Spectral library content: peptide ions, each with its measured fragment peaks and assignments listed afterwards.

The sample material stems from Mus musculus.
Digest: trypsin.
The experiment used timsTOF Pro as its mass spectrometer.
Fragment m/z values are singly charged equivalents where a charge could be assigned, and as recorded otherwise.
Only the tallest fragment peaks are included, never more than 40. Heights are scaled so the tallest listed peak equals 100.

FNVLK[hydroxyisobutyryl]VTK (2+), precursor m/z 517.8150
234.122 : 2 = a2,
245.081 : 2,
245.093 : 5 = b2-NH3,
262.118 : 12 = b2,
316.166 : 2,
333.190 : 3 = a3,
344.158 : 2 = b3-NH3,
347.228 : 9 = y3,
361.187 : 7 = b3,
397.245 : 2,
412.745 : 2,
427.292 : 3 = int VLK[hydroxyisobutyryl],
429.253 : 9,
446.272 : 2,
457.245 : 2 = b4-NH3,
506.293 : 2,
528.336 : 2 = int LK[hydroxyisobutyryl]VT,
543.351 : 5 = y4-H2O,
553.326 : 2,
561.359 : 34 = y4,
564.366 : 2,
625.372 : 2,
627.440 : 2,
660.415 : 2,
671.371 : 3 = b5-NH3,
674.443 : 85 = y5,
688.402 : 7 = b5,
707.350 : 2,
755.501 : 2 = y6-H2O,
773.511 : 100 = y6,
783.495 : 4,
807.452 : 2,
854.516 : 2,
870.516 : 10,
885.191 : 2,
887.555 : 43 = y7,
898.523 : 14,
999.576 : 3,
1017.594 : 21,
1034.621 : 47 = precursor
Estimated confidence: 90%